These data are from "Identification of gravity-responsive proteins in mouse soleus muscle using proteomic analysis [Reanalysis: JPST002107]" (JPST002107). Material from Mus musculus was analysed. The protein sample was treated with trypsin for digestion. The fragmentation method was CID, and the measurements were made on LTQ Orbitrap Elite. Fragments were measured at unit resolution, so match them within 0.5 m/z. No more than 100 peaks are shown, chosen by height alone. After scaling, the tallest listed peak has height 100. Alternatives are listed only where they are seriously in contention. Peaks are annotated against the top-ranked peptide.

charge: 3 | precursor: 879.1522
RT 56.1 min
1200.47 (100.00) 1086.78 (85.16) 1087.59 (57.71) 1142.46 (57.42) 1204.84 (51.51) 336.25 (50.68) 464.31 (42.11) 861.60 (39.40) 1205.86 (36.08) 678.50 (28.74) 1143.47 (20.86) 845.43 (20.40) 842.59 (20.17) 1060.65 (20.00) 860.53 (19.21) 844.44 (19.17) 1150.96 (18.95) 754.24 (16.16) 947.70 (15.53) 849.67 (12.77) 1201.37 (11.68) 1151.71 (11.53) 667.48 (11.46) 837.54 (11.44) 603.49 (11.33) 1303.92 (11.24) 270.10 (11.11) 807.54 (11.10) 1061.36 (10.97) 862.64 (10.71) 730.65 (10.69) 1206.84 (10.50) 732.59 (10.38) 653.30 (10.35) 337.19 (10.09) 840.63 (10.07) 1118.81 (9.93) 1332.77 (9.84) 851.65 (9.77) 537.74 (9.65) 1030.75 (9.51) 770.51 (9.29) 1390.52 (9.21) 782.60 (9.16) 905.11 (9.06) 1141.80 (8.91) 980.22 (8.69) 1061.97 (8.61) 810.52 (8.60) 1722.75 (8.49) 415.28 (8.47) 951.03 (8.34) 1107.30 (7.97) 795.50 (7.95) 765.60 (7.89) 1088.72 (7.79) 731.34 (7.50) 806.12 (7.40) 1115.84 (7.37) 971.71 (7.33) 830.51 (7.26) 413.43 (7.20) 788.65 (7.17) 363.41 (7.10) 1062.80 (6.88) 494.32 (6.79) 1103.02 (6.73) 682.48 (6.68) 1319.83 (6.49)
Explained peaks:
336.25  b3
464.31  b4
678.50  y6
788.65  b16²⁺
807.54  y7
845.43  y17²⁺
947.70  b9
1060.65  y10
1086.78  y22²⁺
1141.80  y23-H2O²⁺
1150.96  y23²⁺
1200.47  y24²⁺
1204.84  y12 or b12
1303.92  y13
1332.77  b13
Rank 1: VHVQPAVDTSGIKVSGPGVEPHGVLR - probable
Modified residues: none; Monoisotopic mass: 2634.4242 Da; From protein: Filamin-C (Flnc, Q8VHX6); Protein positions: 1243-1268; Measured neutral mass: 2634.435 Da